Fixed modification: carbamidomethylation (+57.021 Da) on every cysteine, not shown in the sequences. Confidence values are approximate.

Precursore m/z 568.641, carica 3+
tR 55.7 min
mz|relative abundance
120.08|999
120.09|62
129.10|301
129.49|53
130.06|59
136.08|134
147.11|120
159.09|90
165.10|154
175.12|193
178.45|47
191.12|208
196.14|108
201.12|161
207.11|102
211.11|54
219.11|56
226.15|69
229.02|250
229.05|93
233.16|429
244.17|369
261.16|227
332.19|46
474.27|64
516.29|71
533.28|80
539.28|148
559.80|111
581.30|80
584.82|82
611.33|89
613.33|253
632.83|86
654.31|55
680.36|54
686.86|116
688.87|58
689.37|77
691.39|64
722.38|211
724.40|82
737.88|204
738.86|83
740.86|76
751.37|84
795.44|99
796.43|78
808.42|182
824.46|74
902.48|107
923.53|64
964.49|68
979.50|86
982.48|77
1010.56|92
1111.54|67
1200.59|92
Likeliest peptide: LFAFGGTSVSHDKLPK
ID confidence: 0.99
Mods: none | Elemental formula: C79H122N20O22 | Share of listed intensity explained: 48% | Backbone bonds with an ion: 9 of 15 | From protein: Ectoderm-neural cortex protein 1 (ENC1, O14682) | Species: Homo sapiens
Annotation: 120.08 immonium F, 233.16 a2, 244.17 y2, 129.10 y1-H2O, 613.33 y12²⁺, 261.16 b2, 722.38 y14²⁺, 191.12 int FA-CO, 147.11 y1, 686.86 y13²⁺, 1010.56 y9, 584.82 y11²⁺, 824.46 y7, 226.15 y2-H2O, 923.53 y8, 219.11 int FA, 332.19 b3

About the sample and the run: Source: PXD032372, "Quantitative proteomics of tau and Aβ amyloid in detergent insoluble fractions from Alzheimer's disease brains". Organism: Homo sapiens. Sample details: material: frontal cortex; clinical group: Alzheimer's disease. Digest: trypsin. The instrument in this experiment was Orbitrap Eclipse; ions were fragmented by HCD.